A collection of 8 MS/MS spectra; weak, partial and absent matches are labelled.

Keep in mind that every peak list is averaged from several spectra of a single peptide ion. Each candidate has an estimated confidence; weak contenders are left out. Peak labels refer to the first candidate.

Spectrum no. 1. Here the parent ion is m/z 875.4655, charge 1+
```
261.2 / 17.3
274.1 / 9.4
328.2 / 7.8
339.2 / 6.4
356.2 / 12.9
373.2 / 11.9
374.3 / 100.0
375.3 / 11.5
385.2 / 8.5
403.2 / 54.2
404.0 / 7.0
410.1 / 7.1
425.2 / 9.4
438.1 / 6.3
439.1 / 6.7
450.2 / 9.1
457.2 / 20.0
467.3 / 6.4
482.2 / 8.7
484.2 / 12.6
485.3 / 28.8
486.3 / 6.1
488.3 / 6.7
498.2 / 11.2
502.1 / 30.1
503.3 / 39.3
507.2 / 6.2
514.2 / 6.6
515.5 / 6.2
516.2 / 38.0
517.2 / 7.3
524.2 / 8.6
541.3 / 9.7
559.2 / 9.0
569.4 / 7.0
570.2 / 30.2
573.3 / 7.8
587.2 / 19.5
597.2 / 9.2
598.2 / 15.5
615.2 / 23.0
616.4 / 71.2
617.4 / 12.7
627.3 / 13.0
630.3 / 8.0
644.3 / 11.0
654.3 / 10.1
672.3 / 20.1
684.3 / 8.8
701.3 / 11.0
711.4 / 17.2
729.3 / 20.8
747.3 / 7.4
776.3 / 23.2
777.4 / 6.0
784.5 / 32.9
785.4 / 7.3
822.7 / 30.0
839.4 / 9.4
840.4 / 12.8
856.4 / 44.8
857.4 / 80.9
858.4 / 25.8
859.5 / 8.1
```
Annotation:
ion	m/z
y3 +GGK	261.2
y4 +L	374.3
y5 +E	503.3
y6 +L	616.4
y7 +C(cam)	776.3
b3 +VC(cam)L	373.2
b4 +E	502.1
b5 +L	615.2
b6 +G	672.3
b7 +G	729.3
y5-H2O	485.3
b4-H2O	484.2
b5-H2O	597.2
b6-H2O	654.3
b7-H2O	711.4
a5	587.2
a6	644.3
a7	701.3
p-H2O	857.4
y4+i	375.3
y5-H2O+i	486.3
y6+i	617.4
y7+i	777.4
Plausible peptides:
1. VC(cam)LELGGK - 99%
Calculated mass: 874.4582 Da

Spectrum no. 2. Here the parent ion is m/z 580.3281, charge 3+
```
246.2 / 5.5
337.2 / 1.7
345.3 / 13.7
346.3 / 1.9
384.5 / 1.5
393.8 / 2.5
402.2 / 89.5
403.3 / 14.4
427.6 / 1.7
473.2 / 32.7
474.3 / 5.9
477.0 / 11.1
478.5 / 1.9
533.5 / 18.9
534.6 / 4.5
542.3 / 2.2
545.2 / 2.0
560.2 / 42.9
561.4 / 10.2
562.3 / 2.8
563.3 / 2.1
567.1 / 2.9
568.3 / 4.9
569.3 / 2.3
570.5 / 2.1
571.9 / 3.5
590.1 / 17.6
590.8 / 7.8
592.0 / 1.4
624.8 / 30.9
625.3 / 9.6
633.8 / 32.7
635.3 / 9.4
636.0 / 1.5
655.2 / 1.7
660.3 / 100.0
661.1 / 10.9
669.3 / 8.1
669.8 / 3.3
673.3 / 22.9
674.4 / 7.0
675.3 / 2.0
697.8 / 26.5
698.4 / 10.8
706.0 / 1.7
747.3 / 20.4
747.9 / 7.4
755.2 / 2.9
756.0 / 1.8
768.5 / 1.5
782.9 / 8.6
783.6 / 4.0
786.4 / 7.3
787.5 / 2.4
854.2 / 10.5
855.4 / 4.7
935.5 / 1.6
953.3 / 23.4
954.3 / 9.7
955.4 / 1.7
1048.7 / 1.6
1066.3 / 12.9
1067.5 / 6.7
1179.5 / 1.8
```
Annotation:
ion	m/z
y2 +AR	246.2
y3 +V	345.3
y4 +G	402.2
y5 +A	473.2
y6 +S	560.2
y7 +I	673.3
y8 +L	786.4
y8²⁺	393.8
b8	755.2
b9 +V	854.2
b10 +V	953.3
b10²⁺	477.0
b11 +L	1066.3
b11²⁺	533.5
b12 +I	1179.5
b12²⁺	590.1
b13²⁺ +S	633.8
b14²⁺ +A	669.3
b15²⁺ +G	697.8
b16²⁺ +V	747.3
b17²⁺ +A	782.9
y6-H2O	542.3
b13-H2O²⁺	624.8
b14-H2O²⁺	660.3
y4+i	403.3
y5+i	474.3
y7+i	674.4
y8+i	787.5
b10+i	954.3
b11+i	1067.5
Plausible peptides:
1. TPALEGADVVLISAGVAR - 99%
Calculated mass: 1737.9625 Da

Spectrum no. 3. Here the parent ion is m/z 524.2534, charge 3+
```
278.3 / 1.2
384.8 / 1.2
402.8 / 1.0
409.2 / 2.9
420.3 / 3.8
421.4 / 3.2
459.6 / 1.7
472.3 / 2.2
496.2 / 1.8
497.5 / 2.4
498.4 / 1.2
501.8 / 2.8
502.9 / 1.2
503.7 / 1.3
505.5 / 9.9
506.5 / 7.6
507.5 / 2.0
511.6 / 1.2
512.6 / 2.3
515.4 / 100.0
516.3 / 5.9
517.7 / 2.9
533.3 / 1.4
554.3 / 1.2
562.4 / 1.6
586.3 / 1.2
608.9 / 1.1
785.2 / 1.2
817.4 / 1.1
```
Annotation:
ion	m/z
b10²⁺	505.5
b4-NH3	409.2
Plausible peptides:
1. Q(pyro)NSLNNIAATGGENGK - 60%

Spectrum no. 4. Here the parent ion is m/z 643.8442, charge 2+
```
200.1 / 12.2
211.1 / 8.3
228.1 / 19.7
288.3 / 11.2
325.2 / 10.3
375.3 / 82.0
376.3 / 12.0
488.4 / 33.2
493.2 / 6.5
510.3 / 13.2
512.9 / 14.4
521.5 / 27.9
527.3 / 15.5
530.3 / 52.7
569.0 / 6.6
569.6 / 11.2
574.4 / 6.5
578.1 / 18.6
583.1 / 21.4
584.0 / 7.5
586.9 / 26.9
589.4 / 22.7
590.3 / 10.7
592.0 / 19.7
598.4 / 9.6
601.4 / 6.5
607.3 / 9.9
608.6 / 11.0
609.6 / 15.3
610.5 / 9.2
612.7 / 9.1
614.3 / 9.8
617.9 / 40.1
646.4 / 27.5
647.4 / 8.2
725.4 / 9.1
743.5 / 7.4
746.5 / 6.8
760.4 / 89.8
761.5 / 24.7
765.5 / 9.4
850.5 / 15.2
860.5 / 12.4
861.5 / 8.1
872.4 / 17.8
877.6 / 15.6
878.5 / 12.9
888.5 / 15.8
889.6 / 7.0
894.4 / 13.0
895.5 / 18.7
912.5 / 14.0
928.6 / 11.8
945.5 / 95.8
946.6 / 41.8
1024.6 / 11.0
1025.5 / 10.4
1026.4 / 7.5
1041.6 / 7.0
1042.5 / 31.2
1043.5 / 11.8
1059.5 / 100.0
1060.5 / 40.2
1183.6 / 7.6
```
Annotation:
ion	m/z
y2 +LR	288.3
y3 +S	375.3
y4 +I	488.4
y5 +T	589.4
y6 +G	646.4
y7 +N	760.4
y8 +Q	888.5
y9 +G	945.5
y10 +N	1059.5
y10²⁺	530.3
y11²⁺ +L	586.9
b2 +NL	228.1
b5 +NGQ	527.3
b9	912.5
y7-NH3	743.5
y10-H2O	1041.6
y10-NH3	1042.5
b2-NH3	211.1
b3-NH3	325.2
b5-NH3	510.3
b9-H2O	894.4
b9-NH3	895.5
a2	200.1
y3+i	376.3
y5+i	590.3
y6+i	647.4
y7+i	761.5
y8+i	889.6
y9+i	946.6
y10-NH3+i	1043.5
y10+i	1060.5
Plausible peptides:
1. NLNGQNGTISLR - 99%
Calculated mass: 1285.6739 Da

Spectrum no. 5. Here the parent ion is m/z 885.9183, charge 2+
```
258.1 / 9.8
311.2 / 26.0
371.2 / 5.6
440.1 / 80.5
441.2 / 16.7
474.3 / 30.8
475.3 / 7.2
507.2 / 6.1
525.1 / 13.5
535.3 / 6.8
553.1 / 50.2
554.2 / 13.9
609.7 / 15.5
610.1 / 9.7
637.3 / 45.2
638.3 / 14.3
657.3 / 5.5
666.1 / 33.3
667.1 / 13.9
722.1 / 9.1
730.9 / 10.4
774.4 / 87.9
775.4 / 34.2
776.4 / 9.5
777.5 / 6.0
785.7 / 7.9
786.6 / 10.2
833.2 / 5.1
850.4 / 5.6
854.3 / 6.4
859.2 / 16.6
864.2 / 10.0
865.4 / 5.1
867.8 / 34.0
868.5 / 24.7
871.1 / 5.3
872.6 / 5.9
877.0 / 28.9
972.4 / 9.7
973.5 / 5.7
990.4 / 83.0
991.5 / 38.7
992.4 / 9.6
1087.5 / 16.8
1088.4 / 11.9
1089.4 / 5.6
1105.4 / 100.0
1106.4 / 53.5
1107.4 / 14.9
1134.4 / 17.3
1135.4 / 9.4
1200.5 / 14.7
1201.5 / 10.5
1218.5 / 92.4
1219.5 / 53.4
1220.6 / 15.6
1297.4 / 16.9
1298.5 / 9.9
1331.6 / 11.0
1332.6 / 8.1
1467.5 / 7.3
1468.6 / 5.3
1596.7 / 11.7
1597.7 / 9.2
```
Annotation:
ion	m/z
y4	474.3
y5 +Y	637.3
y6 +H	774.4
y8 +TD	990.4
y9 +D	1105.4
y10 +L	1218.5
y10²⁺	609.7
y11 +I	1331.6
y12²⁺ +E	730.9
b3 +Q(pyro)AQ	311.2
b4 +E	440.1
b5 +I	553.1
b10	1134.4
b11 +Y	1297.4
b13 +GL	1467.5
b14 +E	1596.7
y8-H2O	972.4
y9-H2O	1087.5
y10-H2O	1200.5
y11-H2O²⁺	657.3
b5-H2O	535.3
b8-H2O	864.2
a5	525.1
a8	854.3
b6 or y11²⁺	666.1
p-H2O²⁺	877.0
b4+i	441.2
y4+i	475.3
b5+i	554.2
y6+i	775.4
y8+i	991.5
y9-H2O+i	1088.4
y9+i	1106.4
b10+i	1135.4
y10-H2O+i	1201.5
y10+i	1219.5
b11+i	1298.5
y11+i	1332.6
b13+i	1468.6
b14+i	1597.7
Plausible peptides:
1. Q(pyro)AQEILDTDHYGLER - 99%
Calculated mass: 1769.8220 Da

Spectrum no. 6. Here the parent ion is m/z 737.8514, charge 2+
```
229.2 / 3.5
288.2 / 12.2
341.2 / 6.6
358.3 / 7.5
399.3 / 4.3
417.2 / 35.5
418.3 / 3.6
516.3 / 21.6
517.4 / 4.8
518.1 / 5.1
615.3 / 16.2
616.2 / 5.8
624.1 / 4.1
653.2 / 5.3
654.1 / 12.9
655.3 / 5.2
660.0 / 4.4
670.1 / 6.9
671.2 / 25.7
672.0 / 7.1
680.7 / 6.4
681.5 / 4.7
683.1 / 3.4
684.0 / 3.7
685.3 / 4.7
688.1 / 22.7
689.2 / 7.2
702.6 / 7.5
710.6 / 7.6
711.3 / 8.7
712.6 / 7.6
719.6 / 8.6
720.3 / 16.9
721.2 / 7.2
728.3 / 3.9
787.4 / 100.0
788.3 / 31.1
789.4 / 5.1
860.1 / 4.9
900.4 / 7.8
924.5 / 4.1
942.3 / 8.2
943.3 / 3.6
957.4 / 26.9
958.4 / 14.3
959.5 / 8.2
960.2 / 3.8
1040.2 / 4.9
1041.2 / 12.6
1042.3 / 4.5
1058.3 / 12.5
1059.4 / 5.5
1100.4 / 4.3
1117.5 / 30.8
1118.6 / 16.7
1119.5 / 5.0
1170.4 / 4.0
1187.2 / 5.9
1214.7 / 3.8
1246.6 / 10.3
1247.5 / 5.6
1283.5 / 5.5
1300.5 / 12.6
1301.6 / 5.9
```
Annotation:
ion	m/z
y2 +IR	288.2
y3 +E	417.2
y4 +V	516.3
y5 +V	615.3
y7 +GD	787.4
y8 +I	900.4
y9 +G	957.4
y10 +C(cam)	1117.5
y11 +E	1246.6
b2 +NN	229.2
b4 +EC(cam)	518.1
b6 +GI	688.1
b8 +GD	860.1
b10 +VV	1058.3
b12 +EI	1300.5
y3-H2O	399.3
y10-NH3	1100.4
b3-NH3	341.2
b6-H2O	670.1
b6-NH3	671.2
b7-NH3	728.3
b9-NH3	942.3
b10-NH3	1041.2
b11-NH3	1170.4
b12-NH3	1283.5
y3+i	418.3
y4+i	517.4
y5+i	616.2
b6+i	689.2
y7+i	788.3
b9-NH3+i	943.3
y9+i	958.4
b10-NH3+i	1042.3
b10+i	1059.4
y10+i	1118.6
y11+i	1247.5
b12+i	1301.6
Plausible peptides:
1. NNEC(cam)GIGDVVEIR - 99%
Calculated mass: 1473.6882 Da

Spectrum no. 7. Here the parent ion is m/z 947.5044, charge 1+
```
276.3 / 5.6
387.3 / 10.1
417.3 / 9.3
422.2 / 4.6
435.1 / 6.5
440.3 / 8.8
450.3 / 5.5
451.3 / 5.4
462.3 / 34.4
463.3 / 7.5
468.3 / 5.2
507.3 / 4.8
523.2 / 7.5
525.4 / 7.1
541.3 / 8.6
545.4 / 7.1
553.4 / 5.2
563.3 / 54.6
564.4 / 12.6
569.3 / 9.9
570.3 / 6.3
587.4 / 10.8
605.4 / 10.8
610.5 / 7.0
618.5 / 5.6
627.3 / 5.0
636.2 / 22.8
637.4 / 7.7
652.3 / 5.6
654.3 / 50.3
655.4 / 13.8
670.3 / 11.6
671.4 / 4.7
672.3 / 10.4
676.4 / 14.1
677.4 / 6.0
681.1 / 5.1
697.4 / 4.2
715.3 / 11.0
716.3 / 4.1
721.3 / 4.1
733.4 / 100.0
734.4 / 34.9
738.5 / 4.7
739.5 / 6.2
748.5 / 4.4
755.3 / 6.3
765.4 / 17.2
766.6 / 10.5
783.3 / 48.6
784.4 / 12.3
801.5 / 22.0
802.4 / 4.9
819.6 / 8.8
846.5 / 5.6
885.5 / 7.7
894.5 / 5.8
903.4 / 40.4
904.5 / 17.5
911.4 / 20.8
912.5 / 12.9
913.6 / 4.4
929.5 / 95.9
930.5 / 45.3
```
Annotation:
ion	m/z
y4	462.3
y5 +T	563.3
y6 +L	676.4
y7 +G	733.4
b7	672.3
b8 +E	801.5
y3-H2O	387.3
y7-H2O	715.3
b5-H2O	468.3
b7-H2O	654.3
b8-H2O	783.3
p-H2O	929.5
y4+i	463.3
y5+i	564.4
b7-H2O+i	655.4
y6+i	677.4
y7-H2O+i	716.3
y7+i	734.4
b8-H2O+i	784.4
b8+i	802.4
Plausible peptides:
1. TLGLTGEEK - 99%
Calculated mass: 946.4971 Da

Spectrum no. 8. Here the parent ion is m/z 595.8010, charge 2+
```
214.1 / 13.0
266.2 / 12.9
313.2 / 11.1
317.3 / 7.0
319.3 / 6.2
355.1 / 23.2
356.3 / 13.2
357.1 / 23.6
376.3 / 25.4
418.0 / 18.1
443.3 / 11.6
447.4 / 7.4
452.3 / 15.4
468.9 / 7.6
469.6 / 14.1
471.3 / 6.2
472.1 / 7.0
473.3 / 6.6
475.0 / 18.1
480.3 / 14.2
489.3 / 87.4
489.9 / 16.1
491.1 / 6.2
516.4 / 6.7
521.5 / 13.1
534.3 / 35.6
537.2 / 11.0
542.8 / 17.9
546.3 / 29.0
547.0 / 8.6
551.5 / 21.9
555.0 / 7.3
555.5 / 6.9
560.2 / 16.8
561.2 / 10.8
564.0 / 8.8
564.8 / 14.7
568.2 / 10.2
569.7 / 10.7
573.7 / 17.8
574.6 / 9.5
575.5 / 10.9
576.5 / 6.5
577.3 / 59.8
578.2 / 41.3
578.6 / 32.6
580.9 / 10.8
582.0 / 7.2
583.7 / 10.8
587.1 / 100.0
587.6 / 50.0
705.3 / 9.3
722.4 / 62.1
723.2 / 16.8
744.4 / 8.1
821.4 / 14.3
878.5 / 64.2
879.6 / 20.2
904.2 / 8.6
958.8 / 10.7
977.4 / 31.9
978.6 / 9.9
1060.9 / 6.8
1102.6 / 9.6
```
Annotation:
ion	m/z
y3 +SGR	319.3
y4 +G	376.3
y5 +A	447.4
y6 +Q	575.5
y7 +M(ox)	722.4
y8 +V	821.4
y9 +G	878.5
y10 +V	977.4
y10²⁺	489.3
y11²⁺ +N	546.3
b2 +VN	214.1
b3 +V	313.2
b7	744.4
y7-NH3	705.3
b5-NH3	452.3
p-H2O²⁺	587.1
y9+i	879.6
y10+i	978.6
Plausible peptides:
1. VNVGVM(ox)QAGSGR - 99%
Calculated mass: 1189.5874 Da

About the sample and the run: Species: Escherichia coli. Ions fragmented via CID. Expect fragment mass errors of up to 0.5 m/z.